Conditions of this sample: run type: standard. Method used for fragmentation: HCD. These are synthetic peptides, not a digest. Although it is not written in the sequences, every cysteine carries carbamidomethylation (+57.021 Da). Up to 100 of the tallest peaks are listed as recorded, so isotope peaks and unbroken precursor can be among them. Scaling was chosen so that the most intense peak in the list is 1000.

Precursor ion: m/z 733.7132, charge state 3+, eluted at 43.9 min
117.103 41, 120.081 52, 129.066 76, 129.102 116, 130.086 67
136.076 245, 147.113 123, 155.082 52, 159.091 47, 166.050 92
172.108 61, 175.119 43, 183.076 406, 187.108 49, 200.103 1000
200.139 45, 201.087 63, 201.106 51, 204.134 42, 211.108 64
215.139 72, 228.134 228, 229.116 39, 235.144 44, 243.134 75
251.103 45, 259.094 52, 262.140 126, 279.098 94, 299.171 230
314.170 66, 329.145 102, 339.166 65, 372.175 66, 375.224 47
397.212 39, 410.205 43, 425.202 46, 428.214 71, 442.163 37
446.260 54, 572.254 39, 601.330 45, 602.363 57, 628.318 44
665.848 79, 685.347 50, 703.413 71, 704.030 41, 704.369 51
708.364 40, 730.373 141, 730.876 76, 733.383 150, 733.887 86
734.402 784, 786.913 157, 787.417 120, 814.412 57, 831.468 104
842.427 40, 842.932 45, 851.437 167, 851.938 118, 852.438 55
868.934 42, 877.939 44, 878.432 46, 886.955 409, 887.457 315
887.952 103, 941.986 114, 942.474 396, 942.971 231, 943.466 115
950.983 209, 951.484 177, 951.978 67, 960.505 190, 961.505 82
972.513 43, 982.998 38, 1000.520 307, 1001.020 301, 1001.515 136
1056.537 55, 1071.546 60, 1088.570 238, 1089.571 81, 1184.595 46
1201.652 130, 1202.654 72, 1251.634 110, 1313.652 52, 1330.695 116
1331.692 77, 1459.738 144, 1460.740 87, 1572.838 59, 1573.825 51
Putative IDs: {"AQVQAEIEELQEQTRALDK": "secure, 99%"}
Chemical formula: C92H155N27O35; Monoisotopic mass: 2198.1179 Da
Fragment matches: y1-18 129.102; y1-17 130.086; y1 147.113; a2 172.108; b2-17 183.076; b2 200.103; internal QV-28 200.139; internal AE 201.087; b2 13C 201.106; internal EI-28 215.139; internal QV 228.134; internal LD 229.116; internal EI 243.134; internal EE 259.094; y2 262.140; b3 299.171; internal AEI 314.170; internal QAE 329.145; internal EIE 372.175; y3 375.224; b4-17 410.205; internal VQAE 428.214; y4 446.260; y10^2+ 601.330; y5 602.363; y11^2+ 665.848; y6 703.413; y12^2+ 730.373; y12^2+ 13C 730.876; y13^2+ 786.913; y13^2+ 13C 787.417; y7 831.468; y14-18^2+ 842.427; y14-18^2+ 13C 842.932; y14^2+ 851.437; y14^2+ 13C 851.938; y14^2+ 13C2 852.438; b15-17^2+ 868.934; y15^2+ 886.955; y15^2+ 13C 887.457; y15^2+ 13C2 887.952; y16-18^2+ 941.986; y16-17^2+ 942.474; y16-17^2+ 13C 942.971; y16-17^2+ 13C2 943.466; y16^2+ 950.983; y16^2+ 13C 951.484; y16^2+ 13C2 951.978; y8 960.505; y8 13C 961.505; y17^2+ 1000.520; y17^2+ 13C 1001.020; y17^2+ 13C2 1001.515; y9-17 1071.546; y9 1088.570; y9 13C 1089.571; y10 1201.652; y10 13C 1202.654; y11 1330.695; y11 13C 1331.692; y12 1459.738; y12 13C 1460.740